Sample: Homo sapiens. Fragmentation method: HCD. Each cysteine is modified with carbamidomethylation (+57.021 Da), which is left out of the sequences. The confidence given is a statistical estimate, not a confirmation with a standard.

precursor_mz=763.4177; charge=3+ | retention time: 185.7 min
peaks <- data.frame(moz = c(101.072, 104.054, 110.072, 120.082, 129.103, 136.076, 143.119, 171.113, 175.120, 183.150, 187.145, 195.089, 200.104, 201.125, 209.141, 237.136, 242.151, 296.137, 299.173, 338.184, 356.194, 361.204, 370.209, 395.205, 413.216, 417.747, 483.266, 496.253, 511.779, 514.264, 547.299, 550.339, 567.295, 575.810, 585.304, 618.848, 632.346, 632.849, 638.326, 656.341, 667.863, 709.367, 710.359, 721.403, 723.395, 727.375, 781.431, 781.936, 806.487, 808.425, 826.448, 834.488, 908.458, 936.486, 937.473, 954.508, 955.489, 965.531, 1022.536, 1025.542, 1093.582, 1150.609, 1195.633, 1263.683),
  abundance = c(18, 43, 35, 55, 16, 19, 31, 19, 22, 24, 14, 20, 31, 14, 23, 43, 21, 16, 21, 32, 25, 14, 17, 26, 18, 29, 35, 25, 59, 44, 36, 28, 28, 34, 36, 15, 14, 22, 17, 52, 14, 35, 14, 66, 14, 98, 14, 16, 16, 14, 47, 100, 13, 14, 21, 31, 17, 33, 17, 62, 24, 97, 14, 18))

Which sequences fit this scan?
HVTVIGGGLMGAGIAQVAAATGHTV
Certainty: confident

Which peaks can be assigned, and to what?
- 101.07: Q immonium
- 104.05: M immonium
- 110.07: H immonium
- 143.12: int. IG-CO
- 171.11: int. IG
- 195.09: int. GH
- 200.10: int. AQ
- 201.13: y2-H2O
- 209.14: a2
- 237.14: b2
- 242.15: int. AGI
- 296.14: int. TGH
- 299.17: int. AQV
- 338.18: b3
- 356.19: y3
- 361.20: b8(2+)
- 370.21: int. GIAQ
- 395.21: y4-H2O
- 413.22: y4
- 417.75: b9(2+)
- 483.27: b10(2+)
- 496.25: y5-H2O
- 511.78: b11(2+)
- 514.26: y5
- 547.30: b12(2+)
- 550.34: b5
- 567.30: y6-H2O
- 575.81: b13(2+)
- 585.30: y6
- 632.35: b14(2+)
- 632.85: b14(2+) isotope
- 638.33: y7-H2O
- 656.34: y7
- 667.86: b15(2+)
- 709.37: y8-H2O
- 721.40: b8
- 723.40: b16-NH3(2+)
- 727.38: y8
- 781.43: b17(2+)
- 781.94: b17(2+) isotope
- 806.49: a9
- 808.43: y9-H2O
- 826.45: y9
- 834.49: b9
- 936.49: y10-H2O
- 937.47: y10-NH3
- 954.51: y10
- 965.53: b10
- 1022.54: b11
- 1025.54: y11
- 1093.58: b12
- 1150.61: b13
- 1195.63: y13
- 1263.68: b14

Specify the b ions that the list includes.
b2, b3, b5, b8, b9, b10, b11, b12, b13, b14, b15 and b17.